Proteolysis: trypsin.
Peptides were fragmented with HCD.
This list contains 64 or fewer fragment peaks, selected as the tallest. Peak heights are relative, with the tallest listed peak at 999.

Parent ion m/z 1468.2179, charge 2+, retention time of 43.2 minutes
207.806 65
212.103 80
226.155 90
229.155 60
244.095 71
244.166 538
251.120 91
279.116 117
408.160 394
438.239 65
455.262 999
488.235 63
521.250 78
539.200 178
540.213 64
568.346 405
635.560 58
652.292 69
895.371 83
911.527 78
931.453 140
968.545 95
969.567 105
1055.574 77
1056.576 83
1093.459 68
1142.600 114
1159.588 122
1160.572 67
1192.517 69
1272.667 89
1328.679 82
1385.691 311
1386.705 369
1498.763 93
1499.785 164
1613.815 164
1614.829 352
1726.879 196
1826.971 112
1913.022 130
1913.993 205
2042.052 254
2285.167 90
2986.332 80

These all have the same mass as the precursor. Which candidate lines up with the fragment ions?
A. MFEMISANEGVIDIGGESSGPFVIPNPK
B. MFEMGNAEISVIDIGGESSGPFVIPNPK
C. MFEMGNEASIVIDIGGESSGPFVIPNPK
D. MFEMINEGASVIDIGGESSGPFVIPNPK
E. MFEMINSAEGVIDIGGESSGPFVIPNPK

D
Count the b and y ions that match: 16 for A, 16 for B, 15 for C, 18 for D and 16 for E.

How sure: very high
Matched peaks: int. PN (212.103); y2-18 (226.155); int. NE (244.095); y2 (244.166); a2 (251.120); b2 (279.116); b3 (408.160); y4-17 (438.239); y4 (455.262); b4 (539.200); y5 (568.346); b5 (652.292); b7 (895.371); y8 (911.527); y9 (968.545); y10 (1055.574); y10 iso1 (1056.576); y11 (1142.600); b11-17 (1192.517); y13 (1328.679); y14 (1385.691); y14 iso1 (1386.705); y15 (1498.763); y16 (1613.815); y17 (1726.879); y19 (1913.022)